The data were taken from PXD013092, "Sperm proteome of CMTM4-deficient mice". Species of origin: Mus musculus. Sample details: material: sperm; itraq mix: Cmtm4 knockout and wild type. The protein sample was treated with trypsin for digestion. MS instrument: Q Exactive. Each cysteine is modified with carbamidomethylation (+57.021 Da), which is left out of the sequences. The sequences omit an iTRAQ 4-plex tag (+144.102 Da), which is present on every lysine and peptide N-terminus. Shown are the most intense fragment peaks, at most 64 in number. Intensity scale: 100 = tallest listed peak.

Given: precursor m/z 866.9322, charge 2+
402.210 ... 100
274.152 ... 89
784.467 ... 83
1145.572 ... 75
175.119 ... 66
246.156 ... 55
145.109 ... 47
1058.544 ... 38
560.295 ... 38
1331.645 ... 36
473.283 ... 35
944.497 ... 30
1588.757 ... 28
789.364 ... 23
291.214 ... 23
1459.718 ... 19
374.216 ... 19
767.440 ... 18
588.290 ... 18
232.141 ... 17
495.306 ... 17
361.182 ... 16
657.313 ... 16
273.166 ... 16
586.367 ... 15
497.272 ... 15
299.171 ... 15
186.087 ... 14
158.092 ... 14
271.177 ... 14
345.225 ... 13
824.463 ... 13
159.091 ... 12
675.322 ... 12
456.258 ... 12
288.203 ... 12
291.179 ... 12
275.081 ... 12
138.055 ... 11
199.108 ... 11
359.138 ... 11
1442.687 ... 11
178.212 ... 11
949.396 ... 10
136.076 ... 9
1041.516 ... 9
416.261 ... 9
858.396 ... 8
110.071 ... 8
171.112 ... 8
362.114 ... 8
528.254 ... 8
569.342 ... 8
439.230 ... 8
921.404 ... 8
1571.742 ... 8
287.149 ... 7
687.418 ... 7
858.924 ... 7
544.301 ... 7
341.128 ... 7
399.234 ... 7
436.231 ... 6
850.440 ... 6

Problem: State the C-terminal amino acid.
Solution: R (arginine).

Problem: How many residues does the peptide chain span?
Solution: Its length is 13 residues.

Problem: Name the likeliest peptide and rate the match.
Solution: EQWSNCPTIGQIR
Certainty: 99%
Alternative assignments: n/a

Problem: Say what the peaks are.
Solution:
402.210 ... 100 b2
274.152 ... 89 b1
784.467 ... 83 y7
1145.572 ... 75 y10
175.119 ... 66 y1
246.156 ... 55 a1
145.109 ... 47 whole tag
1058.544 ... 38 y9
560.295 ... 38 a3
1331.645 ... 36 y11
473.283 ... 35 y4
944.497 ... 30 y8
1588.757 ... 28 none
789.364 ... 23 b5
291.214 ... 23 none
1459.718 ... 19 y12
374.216 ... 19 a2
767.440 ... 18 y7-NH3
588.290 ... 18 b3
232.141 ... 17 none
495.306 ... 17 none
361.182 ... 16 none
657.313 ... 16 b4-H2O
273.166 ... 16 none
586.367 ... 15 y5
497.272 ... 15 int. PTIGQ
299.171 ... 15 int. IGQ
186.087 ... 14 int. GQ
158.092 ... 14 y1-NH3
271.177 ... 14 y2-NH3
345.225 ... 13 none
824.463 ... 13 none
159.091 ... 12 imm(W)
675.322 ... 12 b4
456.258 ... 12 y4-NH3
288.203 ... 12 y2
291.179 ... 12 none
275.081 ... 12 int. NC
138.055 ... 11 none
199.108 ... 11 int. PT
359.138 ... 11 int. CPT
1442.687 ... 11 y12-NH3
178.212 ... 11 none
949.396 ... 10 b6
136.076 ... 9 none
1041.516 ... 9 y9-NH3
416.261 ... 9 y3
858.396 ... 8 none
110.071 ... 8 none
171.112 ... 8 int. IG
362.114 ... 8 int. SNC
528.254 ... 8 none
569.342 ... 8 y5-NH3
439.230 ... 8 none
921.404 ... 8 a6
1571.742 ... 8 none
287.149 ... 7 none
687.418 ... 7 y6
858.924 ... 7 none
544.301 ... 7 none
341.128 ... 7 int. CPT-H2O
399.234 ... 7 y3-NH3
436.231 ... 6 none
850.440 ... 6 none

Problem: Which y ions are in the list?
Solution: y1, y2, y3, y4, y5, y6, y7, y8, y9, y10, y11 and y12.